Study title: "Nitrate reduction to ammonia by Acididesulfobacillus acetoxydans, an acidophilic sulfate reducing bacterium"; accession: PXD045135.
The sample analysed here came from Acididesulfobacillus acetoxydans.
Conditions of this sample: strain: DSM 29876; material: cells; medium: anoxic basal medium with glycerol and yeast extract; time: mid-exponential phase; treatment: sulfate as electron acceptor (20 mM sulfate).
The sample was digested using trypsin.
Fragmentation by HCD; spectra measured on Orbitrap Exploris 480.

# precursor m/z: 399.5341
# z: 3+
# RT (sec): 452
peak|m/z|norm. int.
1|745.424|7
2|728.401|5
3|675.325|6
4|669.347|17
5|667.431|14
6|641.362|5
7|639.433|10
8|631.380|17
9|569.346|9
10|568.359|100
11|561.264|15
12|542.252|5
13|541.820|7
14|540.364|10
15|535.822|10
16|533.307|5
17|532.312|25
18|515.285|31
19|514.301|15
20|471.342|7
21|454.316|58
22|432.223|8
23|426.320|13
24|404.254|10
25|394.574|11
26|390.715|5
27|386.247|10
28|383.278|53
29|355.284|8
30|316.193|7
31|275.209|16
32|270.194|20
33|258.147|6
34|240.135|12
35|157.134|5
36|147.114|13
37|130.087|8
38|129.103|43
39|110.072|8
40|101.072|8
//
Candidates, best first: {"LAEAHYAEHR": "uncertain", "DYHVMFGLSK": "outside chance"}
The evidence is split between these peptides.
Peak assignments for the first candidate:
m/z 110.072: immonium H
m/z 675.325: y5
m/z 157.134: a2
m/z 542.252: y9²⁺